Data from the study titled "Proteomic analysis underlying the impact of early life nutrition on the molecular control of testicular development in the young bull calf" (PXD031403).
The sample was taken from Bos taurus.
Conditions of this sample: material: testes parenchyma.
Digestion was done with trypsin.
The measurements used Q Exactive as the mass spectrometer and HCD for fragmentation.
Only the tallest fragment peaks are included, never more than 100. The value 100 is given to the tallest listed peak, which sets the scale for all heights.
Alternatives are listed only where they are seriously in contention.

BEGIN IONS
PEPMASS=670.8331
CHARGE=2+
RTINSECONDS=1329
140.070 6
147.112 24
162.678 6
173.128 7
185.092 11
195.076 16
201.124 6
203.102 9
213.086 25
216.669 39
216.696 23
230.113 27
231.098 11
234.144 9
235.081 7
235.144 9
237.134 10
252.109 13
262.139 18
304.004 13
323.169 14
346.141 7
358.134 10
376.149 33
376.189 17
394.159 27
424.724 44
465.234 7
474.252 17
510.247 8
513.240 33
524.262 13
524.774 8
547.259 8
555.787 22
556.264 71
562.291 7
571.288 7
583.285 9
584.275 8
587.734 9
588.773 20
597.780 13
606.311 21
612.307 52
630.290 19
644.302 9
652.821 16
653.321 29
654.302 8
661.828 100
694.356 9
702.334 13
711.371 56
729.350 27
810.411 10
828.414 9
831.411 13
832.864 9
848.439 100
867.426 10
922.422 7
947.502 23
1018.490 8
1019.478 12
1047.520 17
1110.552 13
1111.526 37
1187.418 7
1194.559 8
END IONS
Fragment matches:
147.112  y1
203.102  a2
213.086  b2-H2O
231.098  b2
237.134  internal-VH
252.109  internal-HN
262.139  y2
376.149  b3-H2O
376.189  y3
394.159  b3
424.724  y7++
474.252  y8++
513.240  y4
555.787  y9++
588.773  b10-H2O++
597.780  b10++
606.311  y10++
612.307  y5
630.290  b5
661.828  precursor-H2O++
694.356  y6-NH3
711.371  y6
729.350  b6
810.411  b7-H2O
828.414  b7
831.411  y7-NH3
848.439  y7
947.502  y8
1110.552  y9
1194.559  b10
Call: ETYVHVVHNDK
Match confidence: 0.99
Modified residues: none | Chemical formula: C59H89N17O19 | Precursor mass error: -0.3 ppm | Backbone bonds with an ion: 10 of 10 | Protein: C1QTNF6 protein (C1QTNF6, A7E2Z1) | Order not shown by the fragments: none